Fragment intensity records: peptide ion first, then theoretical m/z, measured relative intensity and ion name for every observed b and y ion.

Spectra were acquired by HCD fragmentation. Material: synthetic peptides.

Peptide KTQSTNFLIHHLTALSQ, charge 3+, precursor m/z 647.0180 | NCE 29
147.0764	999	y1
230.1499	20	b2
234.1084	969	y2
347.1925	50	y3
358.2085	20	b3
404.2034	10	b7++
418.2296	20	y4
445.2405	10	b4
517.2875	20	b9++
546.2882	20	b5
585.8170	60	b10++
640.3615	80	y11++
654.3464	200	b11++
660.3311	50	b6
697.3830	70	y12++
710.8884	240	b12++
747.9068	20	y13++
761.4122	210	b13++
796.9308	649	b14++
807.3995	70	b7
853.4728	529	b15++
855.4521	20	y15++
896.9888	230	b16++
905.9760	40	y16++
906.4792	50	y8
920.4836	50	b8
1019.5632	20	y9
1033.5676	70	b9
1170.6266	70	b10

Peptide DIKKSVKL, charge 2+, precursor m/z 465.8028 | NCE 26
132.1019	50	y1
229.1183	80	b2
260.1969	110	y2
351.7473	250	y6++
359.2653	10	y3
400.2554	999	b7++
408.2893	729	y7++
446.2973	60	y4
485.3082	30	b4
574.3923	140	y5
671.4086	70	b6
702.4872	190	y6
799.5036	10	b7

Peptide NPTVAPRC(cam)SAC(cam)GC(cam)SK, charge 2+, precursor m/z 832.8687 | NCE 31
147.1128	140	y1
212.1030	539	b2
234.1448	450	y2
313.1506	380	b3
412.2191	110	b4
451.1969	340	y4
483.2562	330	b5
611.2276	140	y5
727.3209	500	y13++
775.8472	899	y14++
1182.4812	999	y10
1253.5184	969	y11
1352.5868	320	y12

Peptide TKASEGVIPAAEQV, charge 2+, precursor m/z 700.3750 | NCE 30
118.0863	30	y1
230.1499	70	b2
246.1448	250	y2
301.1870	20	b3
375.1874	50	y3
388.2191	30	b4
442.2478	40	b9++
446.2245	50	y4
477.7664	50	b10++
513.2849	60	b11++
517.2617	60	y5
574.2831	20	b6
577.8062	50	b12++
614.3144	849	y6
641.8355	20	b13++
673.3515	360	b7
727.3985	140	y7
786.4356	999	b8
883.4883	40	y9
954.5255	180	b10
1025.5626	230	b11
1154.6052	250	b12
1282.6637	10	b13

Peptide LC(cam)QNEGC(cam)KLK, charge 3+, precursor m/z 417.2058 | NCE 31
147.1128	599	y1
260.1969	390	y2
274.1220	330	b2
303.1756	120	y5++
388.2918	220	y3
402.1806	80	b3
424.7184	30	y7++
488.7477	130	y8++
495.7102	20	b8++
516.2235	150	b4
548.3225	200	y4
552.2523	110	b9++
568.7630	999	y9++
605.3439	759	y5
734.3865	340	y6
848.4294	689	y7
976.4880	60	y8
990.4131	100	b8